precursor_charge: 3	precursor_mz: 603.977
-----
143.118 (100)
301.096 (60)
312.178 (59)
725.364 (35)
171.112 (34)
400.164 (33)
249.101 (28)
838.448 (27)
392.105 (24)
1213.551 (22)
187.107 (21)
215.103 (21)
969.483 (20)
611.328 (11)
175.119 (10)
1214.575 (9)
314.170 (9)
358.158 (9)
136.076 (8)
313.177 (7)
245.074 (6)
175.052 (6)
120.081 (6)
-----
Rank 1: GIVDVLDEMLNALDHR
Confidence in the match: almost certain, 99%
Competing matches: none
PTMs: none
Formula: C77H128N22O26S
Explained intensity: 68%
Bond coverage: 8 of 15
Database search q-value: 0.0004
Order not shown by the fragments: G1-I2, V3-L6, D7-E8, A12-D14
Assignments: [(175.119, "y1"), (312.178, "y2"), (611.328, "y5"), (725.364, "y6"), (838.448, "y7"), (969.483, "y8"), (1213.551, "y10"), (171.112, "b2"), (143.118, "a2"), (187.107, "internal VD-CO"), (215.103, "internal VD"), (245.074, "internal DE"), (314.170, "internal VDV"), (358.158, "internal LDE")]

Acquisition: The enzyme used for digestion was trypsin. Acquisition instrument: Q Exactive.